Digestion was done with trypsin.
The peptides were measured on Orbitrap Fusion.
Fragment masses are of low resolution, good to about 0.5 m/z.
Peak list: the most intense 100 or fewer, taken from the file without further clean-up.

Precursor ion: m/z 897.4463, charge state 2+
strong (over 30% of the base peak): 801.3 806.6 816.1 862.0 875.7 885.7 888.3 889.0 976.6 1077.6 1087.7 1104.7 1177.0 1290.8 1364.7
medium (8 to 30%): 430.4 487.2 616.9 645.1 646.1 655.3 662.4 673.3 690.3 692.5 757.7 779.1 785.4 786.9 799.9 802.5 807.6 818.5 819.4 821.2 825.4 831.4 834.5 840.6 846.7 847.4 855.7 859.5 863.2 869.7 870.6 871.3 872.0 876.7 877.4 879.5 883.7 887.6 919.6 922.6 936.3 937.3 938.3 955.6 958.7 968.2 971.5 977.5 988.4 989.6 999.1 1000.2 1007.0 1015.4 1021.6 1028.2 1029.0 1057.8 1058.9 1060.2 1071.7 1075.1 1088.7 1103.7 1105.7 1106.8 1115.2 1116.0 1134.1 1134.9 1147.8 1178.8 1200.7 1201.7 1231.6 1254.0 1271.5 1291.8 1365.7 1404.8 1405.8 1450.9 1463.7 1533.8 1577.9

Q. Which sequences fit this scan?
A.
#1 YPENWQGLNFDVLAK (99%)

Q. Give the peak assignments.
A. [(430.4, "y4"), (487.2, "b4-NH3"), (662.4, "a5"), (673.3, "b5-NH3"), (690.3, "b5"), (692.5, "y6"), (806.6, "y7"), (807.6, "y7 13C"), (816.1, "y14²⁺"), (818.5, "b6"), (819.4, "b6 13C"), (888.3, "parent-H2O²⁺"), (919.6, "y8"), (971.5, "b8-NH3"), (976.6, "y9"), (977.5, "y9 13C"), (1087.7, "y10-NH3"), (1088.7, "y10-NH3 13C"), (1104.7, "y10"), (1105.7, "y10 13C"), (1231.6, "b10-H2O"), (1290.8, "y11"), (1291.8, "y11 13C"), (1364.7, "b11"), (1365.7, "b11 13C"), (1404.8, "y12"), (1405.8, "y12 13C"), (1463.7, "b12"), (1533.8, "y13")]